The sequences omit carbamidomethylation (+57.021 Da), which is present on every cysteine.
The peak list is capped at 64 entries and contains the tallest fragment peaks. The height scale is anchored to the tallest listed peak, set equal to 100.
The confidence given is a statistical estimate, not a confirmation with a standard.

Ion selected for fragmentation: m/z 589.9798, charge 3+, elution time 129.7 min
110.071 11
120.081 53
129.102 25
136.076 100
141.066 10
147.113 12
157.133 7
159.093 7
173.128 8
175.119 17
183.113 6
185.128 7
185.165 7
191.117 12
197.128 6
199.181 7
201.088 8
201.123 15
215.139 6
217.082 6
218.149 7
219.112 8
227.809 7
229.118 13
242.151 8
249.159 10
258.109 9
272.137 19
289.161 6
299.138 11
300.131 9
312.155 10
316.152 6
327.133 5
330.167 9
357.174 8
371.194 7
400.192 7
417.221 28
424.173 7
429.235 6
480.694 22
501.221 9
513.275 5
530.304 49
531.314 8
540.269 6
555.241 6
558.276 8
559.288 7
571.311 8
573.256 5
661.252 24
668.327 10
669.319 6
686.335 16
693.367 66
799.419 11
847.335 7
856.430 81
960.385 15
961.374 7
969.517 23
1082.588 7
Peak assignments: {"y1 +R": 175.119, "y2 +N": 289.161, "y3 +Q": 417.221, "y4 +L": 530.304, "y5 +Y": 693.367, "y6 +Y": 856.430, "y7 +L": 969.517, "b2 +LS": 201.123, "b3 +E": 330.167, "b4 +V": 429.235, "b5 +E": 558.276, "b6 +Q": 686.335, "b7 +L": 799.419, "y2-NH3": 272.137, "y3-NH3": 400.192, "y4-NH3": 513.275, "b2-H2O": 183.113, "b3-H2O": 312.155, "b5-H2O": 540.269, "b6-H2O": 668.327, "a2": 173.128, "internal-SE": 217.082, "internal-EV": 229.118, "internal-QL": 242.151, "internal-EQ": 258.109, "internal-YY-CO": 299.138, "internal-SEV": 316.152, "internal-YY": 327.133, "internal-VEQ": 357.174, "internal-EQL": 371.194, "Y immonium": 136.076}
Peptide call: LSEVEQLLYYLQNR (confidence 99%)
Modified residues: none
Formula: C80H126N20O25
Theoretical neutral mass: 1766.9203 Da
Explained intensity: 62%
Cleavages seen: 12 of 13
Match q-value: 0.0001
Protein match: Kinesin-associated protein 3 (Kifap3, P70188)
Protein's organism: Mus musculus
Precursor neutral mass: 1766.918 Da

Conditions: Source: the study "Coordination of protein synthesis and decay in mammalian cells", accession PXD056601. Source organism: Mus musculus. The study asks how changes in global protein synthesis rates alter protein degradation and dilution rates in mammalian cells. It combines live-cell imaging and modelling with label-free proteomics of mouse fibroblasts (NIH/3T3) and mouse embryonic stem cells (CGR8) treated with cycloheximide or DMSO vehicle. Cleaved with trypsin. Spectra from Orbitrap Exploris 480, fragmentation method HCD.